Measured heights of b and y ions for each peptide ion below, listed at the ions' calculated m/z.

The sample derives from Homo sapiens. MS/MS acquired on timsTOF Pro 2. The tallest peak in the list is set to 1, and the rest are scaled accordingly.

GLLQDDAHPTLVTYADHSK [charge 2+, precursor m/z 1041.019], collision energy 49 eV
[371.204,1.000] y3; [486.231,0.466] y4; [557.268,0.425] y5; [642.309,0.720] b6; [713.346,0.502] b7; [720.331,0.560] y6
[821.379,0.187] y7; [850.405,0.627] b8; [920.447,0.275] y8; [1033.531,0.446] y9; [1048.506,0.554] b10; [1134.579,0.254] y10
[1161.590,0.466] b11; [1231.632,0.176] y11; [1260.658,0.357] b12

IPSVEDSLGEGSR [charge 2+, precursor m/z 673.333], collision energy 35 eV
[448.215,0.489] y4; [505.237,0.543] y5; [526.287,0.763] b5; [618.321,0.388] y6; [641.314,0.616] b6; [705.353,0.699] y7
[728.346,0.384] b7; [820.380,0.799] y8; [841.430,0.361] b8; [898.452,0.233] b9; [949.422,1.000] y9; [1048.491,0.224] y10
[1135.523,0.644] y11; [1232.575,0.164] y12

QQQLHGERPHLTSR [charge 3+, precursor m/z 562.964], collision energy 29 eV
[257.124,0.488] b2; [526.783,0.690] y9 2+; [595.313,1.000] y10 2+; [613.342,0.208] y5; [710.394,0.619] y6; [715.884,0.524] y12 2+

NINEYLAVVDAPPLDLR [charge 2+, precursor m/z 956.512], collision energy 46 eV
[288.203,0.308] y2; [342.177,0.511] b3; [471.220,0.996] b4; [613.367,0.262] y5; [634.283,0.384] b5; [710.420,1.000] y6
[747.367,0.743] b6; [781.457,0.616] y7; [818.404,0.751] b7; [896.484,0.663] y8; [917.473,0.342] b8; [995.552,0.747] y9
[1016.541,0.279] b9; [1094.620,0.426] y10; [1131.568,0.236] b10; [1165.658,0.363] y11; [1202.605,0.097] b11; [1278.742,0.485] y12
[1299.658,0.240] b12; [1441.805,0.236] y13

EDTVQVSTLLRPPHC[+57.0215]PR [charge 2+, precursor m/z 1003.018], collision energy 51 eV
[346.124,1.000] b3; [445.193,0.903] b4; [573.251,0.368] b5; [672.320,0.500] b6; [763.367,0.754] y6; [919.468,0.518] y7
[1242.669,0.491] b11

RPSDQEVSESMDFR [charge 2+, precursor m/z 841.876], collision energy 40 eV
[322.187,0.803] y2; [456.220,0.939] b4; [655.287,0.259] y5; [713.321,0.660] b6; [871.361,0.816] y7; [1227.531,1.000] y10
[1361.564,0.408] b12

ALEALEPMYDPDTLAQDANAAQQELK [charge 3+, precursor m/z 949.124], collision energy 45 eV
[314.171,0.479] b3; [385.208,0.683] b4; [389.239,0.671] y3; [498.292,0.754] b5; [517.298,0.323] y4; [627.335,0.970] b6
[716.394,0.760] y6; [724.388,0.054] b7; [787.431,0.605] y7; [901.474,0.305] y8; [972.511,0.772] y9; [1018.491,0.461] b9
[1087.538,0.317] y10; [1110.018,0.665] y20 2+; [1133.518,0.623] b10; [1215.596,0.413] y11; [1266.600,0.371] y23 2+; [1286.634,1.000] y12
[1446.646,0.371] b13

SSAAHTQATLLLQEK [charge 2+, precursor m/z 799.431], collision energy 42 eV
[404.214,0.624] y3; [454.204,0.672] b5; [517.298,0.656] y4; [555.252,1.000] b6; [630.382,0.576] y5; [683.311,0.992] b7
[743.466,0.088] y6; [754.348,0.960] b8; [844.514,0.600] y7; [855.396,0.776] b9; [915.551,0.632] y8; [968.480,0.496] b10
[1043.609,0.176] y9; [1081.564,0.368] b11; [1144.657,0.840] y10; [1194.648,0.912] b12; [1281.716,0.328] y11

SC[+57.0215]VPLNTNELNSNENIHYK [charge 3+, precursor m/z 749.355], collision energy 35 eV
[444.191,0.408] b4; [447.235,0.616] y3; [616.307,0.768] y10 2+; [674.362,0.463] y5; [803.405,0.530] y6; [845.395,0.665] y14 2+
[901.937,0.835] y15 2+; [917.448,0.134] y7; [950.463,1.000] y16 2+; [999.998,0.902] y17 2+; [1004.480,0.408] y8; [1118.522,0.451] y9
[1360.649,0.488] y11

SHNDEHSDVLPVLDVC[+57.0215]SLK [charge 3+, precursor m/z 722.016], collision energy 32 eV
[360.638,0.434] b6 2+; [454.168,0.277] b4; [461.668,0.622] b8 2+; [507.260,0.248] y4; [511.202,1.000] b9 2+; [515.784,0.431] y9 2+
[567.744,0.268] b10 2+; [572.326,0.333] y10 2+; [583.211,0.318] b5; [606.328,0.137] y5; [616.271,0.084] b11 2+; [720.270,0.060] b6
[721.355,0.253] y6; [722.347,0.465] b13 2+; [829.394,0.323] b15 2+; [834.439,0.229] y7; [922.329,0.308] b8; [933.507,0.152] y8
[970.475,0.316] y17 2+; [1009.468,0.311] b18 2+; [1021.397,0.383] b9; [1030.560,0.496] y9; [1134.481,0.164] b10; [1143.644,0.207] y10
[1242.713,0.198] y11

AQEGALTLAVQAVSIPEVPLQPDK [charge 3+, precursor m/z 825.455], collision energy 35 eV
[359.193,0.454] y3; [457.204,0.605] b5; [511.779,0.946] y9 2+; [568.322,0.276] y10 2+; [661.372,0.508] y12 2+; [697.388,0.648] y6
[784.420,1.000] b8; [810.454,0.713] y15 2+; [855.457,0.292] b9; [954.525,0.346] b10; [1022.552,0.778] y9; [1082.584,0.443] b11
[1153.621,0.519] b12; [1222.668,0.346] y11

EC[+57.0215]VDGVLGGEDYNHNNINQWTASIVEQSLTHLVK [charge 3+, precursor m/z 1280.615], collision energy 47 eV
[389.149,0.417] b3; [496.324,0.328] y4; [504.176,0.740] b4; [597.372,0.524] y5; [660.266,0.328] b6; [773.350,0.456] b7
[830.371,0.838] b8; [925.547,0.382] y8; [1054.589,0.598] y9; [1153.658,0.431] y10; [1157.993,0.529] b20 2+; [1208.517,1.000] b21 2+
[1216.638,0.098] y21 2+; [1408.568,0.476] b13; [1424.811,0.255] y13